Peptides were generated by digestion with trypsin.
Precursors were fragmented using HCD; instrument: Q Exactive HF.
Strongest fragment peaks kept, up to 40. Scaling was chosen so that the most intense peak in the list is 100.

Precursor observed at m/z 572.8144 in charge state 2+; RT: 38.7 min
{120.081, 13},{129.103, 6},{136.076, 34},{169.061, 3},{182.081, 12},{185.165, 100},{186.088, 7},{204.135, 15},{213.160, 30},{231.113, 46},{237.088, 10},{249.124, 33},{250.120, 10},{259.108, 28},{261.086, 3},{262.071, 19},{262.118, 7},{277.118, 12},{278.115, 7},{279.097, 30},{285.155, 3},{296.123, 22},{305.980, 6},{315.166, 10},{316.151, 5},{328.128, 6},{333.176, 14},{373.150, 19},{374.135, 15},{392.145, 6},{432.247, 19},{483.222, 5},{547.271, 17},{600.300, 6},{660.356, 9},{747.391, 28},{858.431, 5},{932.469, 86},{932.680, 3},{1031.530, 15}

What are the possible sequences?
IVGQSLDVEGK (firm)

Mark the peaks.
129.103 (y1-18); 185.165 (a2); 186.088 (int GQ); 204.135 (y2); 213.160 (b2); 285.155 (int VGQ); 315.166 (y3-18); 316.151 (y3-17); 333.176 (y3); 432.247 (y4); 547.271 (y5); 660.356 (y6); 747.391 (y7); 858.431 (y8-17); 932.469 (y9); 1031.530 (y10)

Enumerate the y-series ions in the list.
y2, y3, y4, y5, y6, y7, y9 and y10.

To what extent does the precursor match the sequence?
The m/z should be 572.8141 in theory, so the error is +0.6 ppm.

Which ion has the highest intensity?
m/z 185.165 is identified as a2, representing the first 2 residues (IV), charge 1+, minus CO.

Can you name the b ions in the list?
b2.